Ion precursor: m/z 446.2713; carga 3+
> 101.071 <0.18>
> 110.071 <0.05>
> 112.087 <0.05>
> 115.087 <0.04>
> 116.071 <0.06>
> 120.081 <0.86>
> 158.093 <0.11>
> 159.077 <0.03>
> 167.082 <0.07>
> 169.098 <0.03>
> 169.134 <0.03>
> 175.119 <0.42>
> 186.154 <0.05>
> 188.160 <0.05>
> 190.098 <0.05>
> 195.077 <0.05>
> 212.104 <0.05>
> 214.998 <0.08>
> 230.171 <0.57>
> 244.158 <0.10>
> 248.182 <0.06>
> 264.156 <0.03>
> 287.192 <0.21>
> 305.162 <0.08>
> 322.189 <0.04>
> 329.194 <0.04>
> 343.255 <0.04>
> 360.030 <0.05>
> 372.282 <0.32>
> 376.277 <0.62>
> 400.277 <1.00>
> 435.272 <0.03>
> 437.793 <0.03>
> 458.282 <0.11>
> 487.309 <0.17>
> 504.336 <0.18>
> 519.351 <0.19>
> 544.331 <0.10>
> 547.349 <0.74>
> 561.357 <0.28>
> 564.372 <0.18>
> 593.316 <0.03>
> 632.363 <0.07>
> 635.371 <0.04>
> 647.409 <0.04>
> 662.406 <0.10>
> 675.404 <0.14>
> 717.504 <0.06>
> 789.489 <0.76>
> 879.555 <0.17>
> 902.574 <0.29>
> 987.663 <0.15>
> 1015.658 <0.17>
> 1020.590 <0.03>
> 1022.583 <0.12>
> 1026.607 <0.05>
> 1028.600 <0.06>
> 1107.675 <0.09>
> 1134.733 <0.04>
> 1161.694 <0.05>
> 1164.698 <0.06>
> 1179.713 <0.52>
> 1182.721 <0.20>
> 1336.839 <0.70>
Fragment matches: {"376.277": "y1", "504.336": "y2", "561.357": "y3", "662.406": "y4", "287.192": "b1", "400.277": "b2", "547.349": "b3", "675.404": "b4", "487.309": "y2-NH3", "244.158": "y2-NH3^2", "544.331": "y3-NH3", "372.282": "a2", "519.351": "a3", "647.409": "a4", "159.077": "int TG", "101.071": "imm(Q)", "120.081": "imm(F)", "230.171": "whole tag"}
Putative peptide: (tmt)-GLFQTGQK(tmt) (prob. 99%)
Intensity explained: 51%
Bond coverage: 7 of 7
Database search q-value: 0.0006
Source protein: DNA replication complex GINS protein PSF3 (GINS3, Q9BRX5)
Residues: 174-181
Taxon: Homo sapiens
Neutral mass: 1335.792 Da
Order not shown by the fragments: none

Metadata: Sample source (organism): Homo sapiens. Experimental condition: strain: iPSC line with NKX2-1 GFP and SFTPC tdTomato reporters; material: iPSC-derived alveolar epithelial type 2 cells; genotype: doxycycline-inducible KRAS G12D in AAVS1; extract: whole proteome; tmt mix: doxycycline vs vehicle. Enzymatic digestion was performed using trypsin. MS/MS acquired on Q Exactive HF-X. Charge deconvolution was applied to those fragments whose charge was readable.